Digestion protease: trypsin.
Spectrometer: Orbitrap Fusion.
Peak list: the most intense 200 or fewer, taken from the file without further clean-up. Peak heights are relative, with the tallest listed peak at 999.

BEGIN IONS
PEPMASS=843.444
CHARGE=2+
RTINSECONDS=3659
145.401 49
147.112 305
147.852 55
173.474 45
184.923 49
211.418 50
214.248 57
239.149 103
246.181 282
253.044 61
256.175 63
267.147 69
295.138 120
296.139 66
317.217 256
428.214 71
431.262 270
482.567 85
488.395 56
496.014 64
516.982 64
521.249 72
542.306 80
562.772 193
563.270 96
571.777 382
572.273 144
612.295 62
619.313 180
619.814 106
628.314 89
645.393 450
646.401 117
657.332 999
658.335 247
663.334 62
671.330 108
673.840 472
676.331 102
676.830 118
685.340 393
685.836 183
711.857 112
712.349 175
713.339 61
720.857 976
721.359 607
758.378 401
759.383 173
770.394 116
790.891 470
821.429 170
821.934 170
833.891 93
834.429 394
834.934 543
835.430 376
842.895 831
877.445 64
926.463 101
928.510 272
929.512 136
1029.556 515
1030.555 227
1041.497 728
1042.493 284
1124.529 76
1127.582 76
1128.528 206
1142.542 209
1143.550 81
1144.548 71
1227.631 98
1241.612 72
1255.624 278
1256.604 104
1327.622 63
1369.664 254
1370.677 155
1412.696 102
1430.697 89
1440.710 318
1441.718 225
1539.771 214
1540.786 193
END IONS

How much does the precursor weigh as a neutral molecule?
It is 1684.873 Da, since (m/z − 1.00728) × 2 gives that value.

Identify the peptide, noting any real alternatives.
- VRTNADTPADTLNAVK (confidence 0.99)

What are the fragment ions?
y1 = 147.112, b2-NH3 = 239.149, y2 = 246.181, b2 = 256.175, y3 = 317.217, b8^2 = 428.214, y4 = 431.262, b10^2 = 521.249, b5 = 542.306, b11-H2O^2 = 562.772, b11-H2O^2 13C = 563.270, b11^2 = 571.777, b11^2 13C = 572.273, int PADTLN = 612.295, b12-H2O^2 = 619.313, b12-H2O^2 13C = 619.814, b12^2 = 628.314, y6 = 645.393, y6 13C = 646.401, b6 = 657.332, b6 13C = 658.335, b13-H2O^2 = 676.331, b13-NH3^2 = 676.830, b13^2 = 685.340, b13^2 13C = 685.836, b14-H2O^2 = 711.857, b14-NH3^2 = 712.349, b14^2 = 720.857, b14^2 13C = 721.359, b7 = 758.378, b7 13C = 759.383, b15^2 = 770.394, precursor-H2O^2 = 834.429, precursor-NH3^2 = 834.934, precursor-NH3^2 13C = 835.430, b9 = 926.463, y9 = 928.510, y9 13C = 929.512, y10 = 1029.556, y10 13C = 1030.555, b10 = 1041.497, b10 13C = 1042.493, b11-H2O = 1124.529, b11 = 1142.542, b11 13C = 1143.550, b11 13C2 = 1144.548, a12 = 1227.631, b12 = 1255.624, b13 = 1369.664, b13 13C = 1370.677, y14-H2O = 1412.696, y14 = 1430.697, b14 = 1440.710, b14 13C = 1441.718, b15 = 1539.771, b15 13C = 1540.786

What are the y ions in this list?
y1, y2, y3, y4, y6, y9, y10 and y14.

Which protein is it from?
Pyruvate, phosphate dikinase (ppdK, A0A3E2VQK9, Enterocloster citroniae), residues 538 to 553 (shared; other genes: 1).

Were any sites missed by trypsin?
1, on the C-terminal side of R2.

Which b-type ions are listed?
b2, b5, b6, b7, b8, b9, b10, b11, b12, b13, b14 and b15.